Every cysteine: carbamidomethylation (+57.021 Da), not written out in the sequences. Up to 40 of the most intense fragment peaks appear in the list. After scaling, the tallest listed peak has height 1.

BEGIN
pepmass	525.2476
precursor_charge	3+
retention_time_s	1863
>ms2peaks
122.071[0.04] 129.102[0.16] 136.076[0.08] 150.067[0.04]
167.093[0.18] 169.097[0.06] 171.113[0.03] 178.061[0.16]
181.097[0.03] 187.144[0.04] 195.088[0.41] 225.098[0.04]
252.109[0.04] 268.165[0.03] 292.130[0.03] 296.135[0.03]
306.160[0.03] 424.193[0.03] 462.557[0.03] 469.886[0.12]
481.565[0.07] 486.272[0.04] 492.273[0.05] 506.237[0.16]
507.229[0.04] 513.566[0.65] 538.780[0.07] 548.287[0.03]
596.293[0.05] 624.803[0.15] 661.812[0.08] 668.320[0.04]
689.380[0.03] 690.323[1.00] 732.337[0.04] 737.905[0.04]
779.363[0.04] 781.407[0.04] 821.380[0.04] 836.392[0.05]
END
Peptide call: GHGMDRVGSEIERM, very high, 99%
Mods: none | Molecular formula: C62H104N22O22S2 | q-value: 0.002 | Protein's organism: Homo sapiens | Precursor neutral mass: 1572.721 Da | Cleavage: one end was not made by the enzyme | Residues whose order the peaks leave open: R6-V7, G8-E10, I11-E12, R13-M14
Matched peaks:
m/z 167.093: a2
m/z 195.088: b2
m/z 252.109: b3
m/z 306.160: y2
m/z 506.237: y13+++
m/z 538.780: y9++
m/z 548.287: y4
m/z 596.293: y10++
m/z 661.812: y11++
m/z 690.323: y12++
m/z 821.380: y7

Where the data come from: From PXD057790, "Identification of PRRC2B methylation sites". The biological material was derived from Homo sapiens. Conditions of this sample: strain: HEK 293T; extract: chymotrypsin digest. Digest: chymotrypsin. Instrument and fragmentation method: Q Exactive, HCD.